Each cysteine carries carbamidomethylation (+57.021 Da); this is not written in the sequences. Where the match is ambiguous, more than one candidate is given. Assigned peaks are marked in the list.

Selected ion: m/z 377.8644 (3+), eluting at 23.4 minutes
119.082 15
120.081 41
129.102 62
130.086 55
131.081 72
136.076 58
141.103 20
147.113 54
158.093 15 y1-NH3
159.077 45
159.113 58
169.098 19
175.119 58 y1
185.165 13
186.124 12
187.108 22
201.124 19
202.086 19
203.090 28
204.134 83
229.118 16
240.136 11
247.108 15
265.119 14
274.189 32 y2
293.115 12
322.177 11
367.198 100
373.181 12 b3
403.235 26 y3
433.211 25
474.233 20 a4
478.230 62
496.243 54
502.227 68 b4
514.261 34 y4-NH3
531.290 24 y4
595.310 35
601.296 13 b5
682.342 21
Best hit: TRDEVQEVR [very high]
Formula: C45H78N16O18 | Matched intensity: 22% | Taxon: Bombyx mori | Neutral mass: 1130.571 Da

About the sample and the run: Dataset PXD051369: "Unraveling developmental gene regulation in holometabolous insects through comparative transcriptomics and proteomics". The sample derives from Bombyx mori. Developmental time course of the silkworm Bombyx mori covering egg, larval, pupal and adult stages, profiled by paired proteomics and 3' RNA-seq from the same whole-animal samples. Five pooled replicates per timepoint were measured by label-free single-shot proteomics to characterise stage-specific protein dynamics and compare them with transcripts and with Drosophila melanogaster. Recorded for this sample: material: whole animal; time: egg, freshly laid (white); stage: egg. The proteins were cleaved with trypsin. Acquisition details: instrument Orbitrap Exploris 480, fragmentation HCD.